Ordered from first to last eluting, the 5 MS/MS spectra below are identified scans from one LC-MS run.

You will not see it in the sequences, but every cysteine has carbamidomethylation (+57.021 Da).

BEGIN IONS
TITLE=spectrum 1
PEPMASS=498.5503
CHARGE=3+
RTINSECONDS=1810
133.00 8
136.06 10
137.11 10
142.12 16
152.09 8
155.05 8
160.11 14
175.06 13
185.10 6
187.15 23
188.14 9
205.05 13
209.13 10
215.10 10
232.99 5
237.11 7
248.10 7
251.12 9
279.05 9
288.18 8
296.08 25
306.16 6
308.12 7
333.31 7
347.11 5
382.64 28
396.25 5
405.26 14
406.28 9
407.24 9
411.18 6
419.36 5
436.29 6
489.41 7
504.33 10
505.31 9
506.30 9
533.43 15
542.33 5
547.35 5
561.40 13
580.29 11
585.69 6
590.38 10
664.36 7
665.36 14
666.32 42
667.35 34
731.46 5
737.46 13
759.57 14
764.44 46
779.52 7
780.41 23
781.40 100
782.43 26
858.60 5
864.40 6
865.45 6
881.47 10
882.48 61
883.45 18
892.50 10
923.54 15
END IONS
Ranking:
1. CYSCGEFGHIQK(+8.01) 99%
Taxon: Homo sapiens; Neutral mass: 1492.629 Da; Residues the ladder does not order: C1-Y2, G5-E6
Matched peaks: [(133.00, "a1"), (136.06, "immonium Y"), (142.12, "y2^2"), (155.05, "y1"), (296.08, "a2 or y5^2"), (306.16, "b2-H2O"), (396.25, "y3"), (411.18, "b3"), (533.43, "y4"), (542.33, "y9^2"), (585.69, "y10^2"), (590.38, "y5"), (737.46, "y6"), (923.54, "y8")]

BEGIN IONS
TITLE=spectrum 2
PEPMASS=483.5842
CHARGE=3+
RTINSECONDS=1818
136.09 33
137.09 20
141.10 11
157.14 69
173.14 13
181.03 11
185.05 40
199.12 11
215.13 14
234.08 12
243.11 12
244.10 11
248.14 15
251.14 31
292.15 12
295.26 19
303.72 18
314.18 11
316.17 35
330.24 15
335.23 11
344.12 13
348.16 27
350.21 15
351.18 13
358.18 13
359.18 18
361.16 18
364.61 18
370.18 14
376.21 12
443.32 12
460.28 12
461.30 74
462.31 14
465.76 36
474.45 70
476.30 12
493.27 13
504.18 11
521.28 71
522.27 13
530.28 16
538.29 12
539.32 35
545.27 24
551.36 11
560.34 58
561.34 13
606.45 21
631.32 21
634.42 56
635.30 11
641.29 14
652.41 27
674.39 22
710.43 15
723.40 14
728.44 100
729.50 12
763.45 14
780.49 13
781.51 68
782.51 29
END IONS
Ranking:
1. LHVGNISPTCTNK(+8.01) 99%
Taxon: Homo sapiens; Neutral mass: 1447.731 Da; Residues the ladder does not order: L1-H2, G4-N5, T11-K13
Matched peaks: [(251.14, "b2"), (316.17, "y5^2"), (350.21, "b3"), (361.16, "b7^2"), (364.61, "y6^2"), (370.18, "y3"), (460.28, "b9^2"), (493.27, "a5"), (521.28, "b5"), (522.27, "b5 13C"), (530.28, "y4"), (631.32, "y5"), (634.42, "b6"), (635.30, "b6 13C"), (728.44, "y6"), (729.50, "y6 13C")]

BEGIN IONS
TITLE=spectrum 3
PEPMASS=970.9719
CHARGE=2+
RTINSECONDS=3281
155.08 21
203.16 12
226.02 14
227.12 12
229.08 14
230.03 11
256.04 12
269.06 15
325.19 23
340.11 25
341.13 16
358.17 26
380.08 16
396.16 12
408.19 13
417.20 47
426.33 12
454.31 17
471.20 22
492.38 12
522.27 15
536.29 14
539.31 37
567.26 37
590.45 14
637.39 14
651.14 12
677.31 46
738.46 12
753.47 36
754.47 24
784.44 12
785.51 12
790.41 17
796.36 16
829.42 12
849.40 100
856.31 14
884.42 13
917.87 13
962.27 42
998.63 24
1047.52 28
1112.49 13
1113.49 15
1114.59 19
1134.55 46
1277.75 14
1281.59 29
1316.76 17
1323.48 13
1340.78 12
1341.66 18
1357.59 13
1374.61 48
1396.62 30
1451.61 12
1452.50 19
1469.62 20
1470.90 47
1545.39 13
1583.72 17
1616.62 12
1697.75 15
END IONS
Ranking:
1. MALNHPYFNDLDNQIK(+8.01) 99%
Taxon: Homo sapiens; Neutral mass: 1939.929 Da; Residues the ladder does not order: M1-A2, L3-H5, F8-D10, L11-N13, Q14-I15
Matched peaks: [(155.08, "y1"), (203.16, "b2"), (396.16, "y3"), (492.38, "y4-H2O"), (539.31, "a5"), (567.26, "b5"), (738.46, "y6"), (962.27, "precursor-H2O^2"), (1114.59, "y9"), (1277.75, "y10"), (1374.61, "y11")]

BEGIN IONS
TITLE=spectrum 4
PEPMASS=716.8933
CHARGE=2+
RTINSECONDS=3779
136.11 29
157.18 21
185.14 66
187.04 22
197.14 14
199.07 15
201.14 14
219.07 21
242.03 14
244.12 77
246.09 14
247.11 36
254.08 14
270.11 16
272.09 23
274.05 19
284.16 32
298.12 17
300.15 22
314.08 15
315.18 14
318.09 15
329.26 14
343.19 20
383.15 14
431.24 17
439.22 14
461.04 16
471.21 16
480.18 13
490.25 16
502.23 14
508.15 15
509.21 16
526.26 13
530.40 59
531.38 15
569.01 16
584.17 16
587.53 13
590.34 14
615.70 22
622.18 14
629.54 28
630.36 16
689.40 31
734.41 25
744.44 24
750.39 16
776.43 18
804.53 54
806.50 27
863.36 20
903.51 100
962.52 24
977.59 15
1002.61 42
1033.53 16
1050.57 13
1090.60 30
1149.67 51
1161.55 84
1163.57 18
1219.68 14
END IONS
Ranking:
1. AIVFVVDSAAFQR(+10.01) 99%
Taxon: Homo sapiens; Neutral mass: 1431.772 Da; Residues the ladder does not order: A1-V3, S8-A9, A10-R13
Matched peaks: [(157.18, "a2"), (185.14, "y1 or b2"), (284.16, "b3"), (431.24, "b4"), (530.40, "b5"), (531.38, "y4"), (629.54, "b6"), (689.40, "y6"), (744.44, "b7"), (804.53, "y7"), (903.51, "y8"), (1002.61, "y9"), (1149.67, "y10")]

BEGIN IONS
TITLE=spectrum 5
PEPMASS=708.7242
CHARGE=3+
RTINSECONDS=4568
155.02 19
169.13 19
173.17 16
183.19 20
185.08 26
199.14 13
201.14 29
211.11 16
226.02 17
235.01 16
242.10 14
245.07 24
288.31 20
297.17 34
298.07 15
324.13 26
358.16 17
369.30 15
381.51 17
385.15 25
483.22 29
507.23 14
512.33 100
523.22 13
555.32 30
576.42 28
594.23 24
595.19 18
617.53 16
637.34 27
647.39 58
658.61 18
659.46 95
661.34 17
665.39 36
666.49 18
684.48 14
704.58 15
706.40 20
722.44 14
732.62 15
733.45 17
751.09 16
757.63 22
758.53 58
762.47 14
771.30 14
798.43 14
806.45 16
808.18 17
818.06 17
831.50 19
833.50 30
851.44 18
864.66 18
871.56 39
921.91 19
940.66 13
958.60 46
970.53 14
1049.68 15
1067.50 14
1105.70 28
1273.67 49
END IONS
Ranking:
1. GEPGAAPLSAPAFSLVFPFLK(+8.01) 90%
Taxon: Homo sapiens; Neutral mass: 2123.151 Da; Residues the ladder does not order: G1-A6, P7-A10, P11-A12, P18-L20
Matched peaks: [(155.02, "y1"), (169.13, "b2-H2O"), (483.22, "b6"), (512.33, "y4"), (637.34, "y11^2"), (659.46, "y5"), (665.39, "a8"), (733.45, "b16^2"), (758.53, "y6"), (762.47, "b9-H2O"), (851.44, "b10"), (871.56, "y7"), (958.60, "y8"), (1105.70, "y9"), (1273.67, "y11")]

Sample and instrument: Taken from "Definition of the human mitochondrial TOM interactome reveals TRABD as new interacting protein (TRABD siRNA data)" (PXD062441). Material from Homo sapiens was analysed. enzyme=trypsin. Which instrument and fragmentation? Orbitrap Ascend and HCD. Fragment m/z values are accurate only to about 0.5.